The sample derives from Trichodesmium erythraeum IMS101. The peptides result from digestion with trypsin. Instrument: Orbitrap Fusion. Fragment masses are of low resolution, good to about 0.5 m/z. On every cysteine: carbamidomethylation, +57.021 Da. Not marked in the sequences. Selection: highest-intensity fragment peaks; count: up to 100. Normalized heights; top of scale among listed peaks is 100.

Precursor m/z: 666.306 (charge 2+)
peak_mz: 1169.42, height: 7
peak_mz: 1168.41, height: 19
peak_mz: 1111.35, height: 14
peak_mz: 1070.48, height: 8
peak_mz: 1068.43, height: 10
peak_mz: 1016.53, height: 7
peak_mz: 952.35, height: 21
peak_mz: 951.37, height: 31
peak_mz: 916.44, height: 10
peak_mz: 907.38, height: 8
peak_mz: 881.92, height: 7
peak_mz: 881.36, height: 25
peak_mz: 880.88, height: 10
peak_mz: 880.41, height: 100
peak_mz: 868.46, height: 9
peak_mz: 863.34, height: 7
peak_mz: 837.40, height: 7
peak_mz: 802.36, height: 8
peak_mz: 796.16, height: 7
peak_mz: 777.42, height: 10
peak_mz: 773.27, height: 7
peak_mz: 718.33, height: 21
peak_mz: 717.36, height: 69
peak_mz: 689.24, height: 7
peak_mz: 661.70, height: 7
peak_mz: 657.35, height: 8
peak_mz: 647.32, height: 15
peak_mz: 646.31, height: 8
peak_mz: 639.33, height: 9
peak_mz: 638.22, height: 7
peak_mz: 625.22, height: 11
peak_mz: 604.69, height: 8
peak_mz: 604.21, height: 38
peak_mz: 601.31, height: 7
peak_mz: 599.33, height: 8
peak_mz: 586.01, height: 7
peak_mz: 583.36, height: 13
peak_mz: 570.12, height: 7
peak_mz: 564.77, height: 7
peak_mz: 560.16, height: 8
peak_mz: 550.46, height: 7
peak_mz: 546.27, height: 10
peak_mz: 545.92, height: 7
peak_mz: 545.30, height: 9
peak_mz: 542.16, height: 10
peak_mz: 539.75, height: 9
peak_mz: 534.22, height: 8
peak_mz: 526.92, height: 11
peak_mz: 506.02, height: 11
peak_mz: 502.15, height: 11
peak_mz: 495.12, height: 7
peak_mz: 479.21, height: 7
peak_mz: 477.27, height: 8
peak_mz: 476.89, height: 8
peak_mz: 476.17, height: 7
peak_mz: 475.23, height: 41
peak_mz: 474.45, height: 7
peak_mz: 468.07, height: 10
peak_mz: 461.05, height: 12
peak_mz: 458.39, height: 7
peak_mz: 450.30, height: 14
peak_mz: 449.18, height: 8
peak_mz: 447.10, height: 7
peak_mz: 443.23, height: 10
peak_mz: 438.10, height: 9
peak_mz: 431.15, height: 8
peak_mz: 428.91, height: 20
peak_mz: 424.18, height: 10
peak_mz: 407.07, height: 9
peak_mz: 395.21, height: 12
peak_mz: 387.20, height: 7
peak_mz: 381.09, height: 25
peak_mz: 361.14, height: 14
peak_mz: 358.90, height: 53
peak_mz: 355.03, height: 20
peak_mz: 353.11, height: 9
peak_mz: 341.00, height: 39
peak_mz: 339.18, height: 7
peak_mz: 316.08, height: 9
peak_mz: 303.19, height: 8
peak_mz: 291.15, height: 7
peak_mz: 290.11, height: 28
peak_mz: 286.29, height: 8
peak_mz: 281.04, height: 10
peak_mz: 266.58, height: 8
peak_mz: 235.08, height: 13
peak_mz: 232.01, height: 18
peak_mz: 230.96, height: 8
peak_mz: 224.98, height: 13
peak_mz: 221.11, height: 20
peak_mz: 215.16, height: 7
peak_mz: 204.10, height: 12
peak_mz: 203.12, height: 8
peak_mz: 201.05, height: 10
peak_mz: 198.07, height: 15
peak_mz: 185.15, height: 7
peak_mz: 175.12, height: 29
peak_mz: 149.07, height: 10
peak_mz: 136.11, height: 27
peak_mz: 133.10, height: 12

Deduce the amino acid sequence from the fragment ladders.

The precursor m/z of 666.306 at charge 2+ translates to a neutral mass of 1330.597 Da.

The y-ion series, read from the C-terminus, with a start of 19.018 (water plus a proton):
y1 175.12: +156.10 = R
y2 303.19: +128.07 = K/Q
y4 475.23: +172.04 = a gap, perhaps A + T, or D + G
y5 604.21: +128.98 = E
y6 717.36: +113.15 = L/I
y7 880.41: +163.05 = Y
y8 951.37: +70.96 = A
y9 1111.35: +159.98 = C(+57.02)
y10 1168.41: +57.06 = G
How far from the last y ion to MH+? 163.19 = Y

From a start of one proton (1.007), the b ions read from the N-terminal end:
b2 221.11: +220.10 = a gap, perhaps G + Y
b3 381.09: +159.98 = C(+57.02)

So far the sequence reads YGCAYLE(172.04 Da)(K/Q)R, with masses in place of the unread parts. I and L are not distinguished.

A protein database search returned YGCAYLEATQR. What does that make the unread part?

- AT: calculated 172.085, observed 172.04
Peptide mass: 1330.598 Da (calculated).

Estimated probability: 0.99
Assigned peaks: 175.12: y1 | 203.12: b2-H2O | 221.11: b2 | 303.19: y2 | 353.11: a3 | 358.90: y6++ | 381.09: b3 | 387.20: y3-NH3 | 424.18: a4 | 475.23: y4 | 604.21: y5 | 657.35: p-H2O++ | 717.36: y6 | 718.33: y6 isotope | 863.34: y7-NH3 | 880.41: y7 | 951.37: y8 | 952.35: y8 isotope | 1111.35: y9 | 1168.41: y10 | 1169.42: y10 isotope